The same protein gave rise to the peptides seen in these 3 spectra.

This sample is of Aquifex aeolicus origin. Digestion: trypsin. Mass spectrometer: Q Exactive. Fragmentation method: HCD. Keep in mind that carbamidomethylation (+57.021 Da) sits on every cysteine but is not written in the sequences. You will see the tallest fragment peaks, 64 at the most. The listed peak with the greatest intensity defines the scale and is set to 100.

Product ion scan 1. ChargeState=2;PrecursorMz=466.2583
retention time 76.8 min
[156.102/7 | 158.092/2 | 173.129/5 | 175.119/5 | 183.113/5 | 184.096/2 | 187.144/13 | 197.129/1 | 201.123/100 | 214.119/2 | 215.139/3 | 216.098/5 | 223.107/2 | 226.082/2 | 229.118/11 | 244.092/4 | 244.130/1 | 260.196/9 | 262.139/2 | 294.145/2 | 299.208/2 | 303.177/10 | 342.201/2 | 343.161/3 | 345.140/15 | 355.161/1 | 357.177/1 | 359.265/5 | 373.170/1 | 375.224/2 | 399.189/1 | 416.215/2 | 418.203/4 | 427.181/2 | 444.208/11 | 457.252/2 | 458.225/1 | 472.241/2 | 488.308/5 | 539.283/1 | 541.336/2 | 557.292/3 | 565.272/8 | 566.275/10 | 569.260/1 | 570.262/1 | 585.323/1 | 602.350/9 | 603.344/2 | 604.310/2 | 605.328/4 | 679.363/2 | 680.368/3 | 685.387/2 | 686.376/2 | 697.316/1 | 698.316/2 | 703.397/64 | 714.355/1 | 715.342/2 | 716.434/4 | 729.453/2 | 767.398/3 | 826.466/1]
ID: DITNEVLK 99%
What each peak is: 187.144 [internal IT-CO], 197.129 [internal IT-H2O], 201.123 [a2], 215.139 [internal IT], 216.098 [internal TN], 226.082 [internal NE-H2O], 229.118 [b2], 244.092 [internal NE], 260.196 [y2], 342.201 [internal EVL], 343.161 [internal NEV], 345.140 [internal TNE], 359.265 [y3], 416.215 [a4], 427.181 [b4-NH3], 444.208 [b4], 457.252 [parent-H2O++], 458.225 [internal ITNE], 488.308 [y4], 585.323 [y5-NH3], 602.350 [y5], 685.387 [y6-H2O], 686.376 [y6-NH3], 703.397 [y6], 767.398 [b7-H2O]

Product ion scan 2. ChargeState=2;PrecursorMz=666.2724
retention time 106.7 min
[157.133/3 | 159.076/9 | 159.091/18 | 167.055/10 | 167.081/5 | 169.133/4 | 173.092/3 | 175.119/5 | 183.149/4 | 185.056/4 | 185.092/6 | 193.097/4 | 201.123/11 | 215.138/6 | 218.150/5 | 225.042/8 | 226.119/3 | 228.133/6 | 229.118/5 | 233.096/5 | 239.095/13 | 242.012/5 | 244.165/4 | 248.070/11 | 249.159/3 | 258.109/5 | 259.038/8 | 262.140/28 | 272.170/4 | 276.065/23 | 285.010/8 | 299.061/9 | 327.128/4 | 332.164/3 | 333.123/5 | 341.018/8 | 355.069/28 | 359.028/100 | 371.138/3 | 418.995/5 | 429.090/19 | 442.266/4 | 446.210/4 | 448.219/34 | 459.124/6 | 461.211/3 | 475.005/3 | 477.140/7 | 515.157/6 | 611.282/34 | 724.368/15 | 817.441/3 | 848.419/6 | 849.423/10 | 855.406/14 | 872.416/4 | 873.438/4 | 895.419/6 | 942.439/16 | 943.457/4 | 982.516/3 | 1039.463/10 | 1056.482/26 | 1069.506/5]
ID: DCNSMLYWDK 99%
What each peak is: 159.091 [imm W], 248.070 [a2], 262.140 [y2], 276.065 [b2], 332.164 [internal SML], 333.123 [internal NSM], 446.210 [internal NSML], 448.219 [y3], 477.140 [b4], 611.282 [y4], 724.368 [y5], 855.406 [y6], 942.439 [y7], 1039.463 [y8-NH3], 1056.482 [y8]

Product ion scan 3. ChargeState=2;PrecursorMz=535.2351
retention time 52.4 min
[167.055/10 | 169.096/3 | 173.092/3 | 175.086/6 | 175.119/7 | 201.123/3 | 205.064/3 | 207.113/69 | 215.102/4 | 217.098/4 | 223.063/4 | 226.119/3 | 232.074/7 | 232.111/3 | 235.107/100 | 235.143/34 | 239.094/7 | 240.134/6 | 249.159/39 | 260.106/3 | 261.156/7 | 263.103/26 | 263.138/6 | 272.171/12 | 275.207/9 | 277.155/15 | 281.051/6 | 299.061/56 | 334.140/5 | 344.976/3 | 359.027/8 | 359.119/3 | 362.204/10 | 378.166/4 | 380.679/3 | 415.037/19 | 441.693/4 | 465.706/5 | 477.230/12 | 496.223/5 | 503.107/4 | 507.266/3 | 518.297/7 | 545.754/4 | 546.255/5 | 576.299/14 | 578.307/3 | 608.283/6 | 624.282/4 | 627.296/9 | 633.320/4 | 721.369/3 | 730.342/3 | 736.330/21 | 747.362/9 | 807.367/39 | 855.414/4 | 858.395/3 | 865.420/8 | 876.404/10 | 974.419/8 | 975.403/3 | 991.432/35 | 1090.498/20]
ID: DFACVDTNK 99%
What each peak is: 235.107 [a2], 261.156 [y2], 263.103 [b2], 334.140 [b3], 362.204 [y3], 477.230 [y4], 576.299 [y5], 736.330 [y6], 807.367 [y7]

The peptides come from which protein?
Uncharacterized protein aq_157 (aq_157, O66547).

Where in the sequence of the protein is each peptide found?
DFACVDTNK (23-31), DCNSMLYWDK (139-148), DITNEVLK (151-158).

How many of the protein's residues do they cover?
Coverage by residue: 27 of 162 (17%).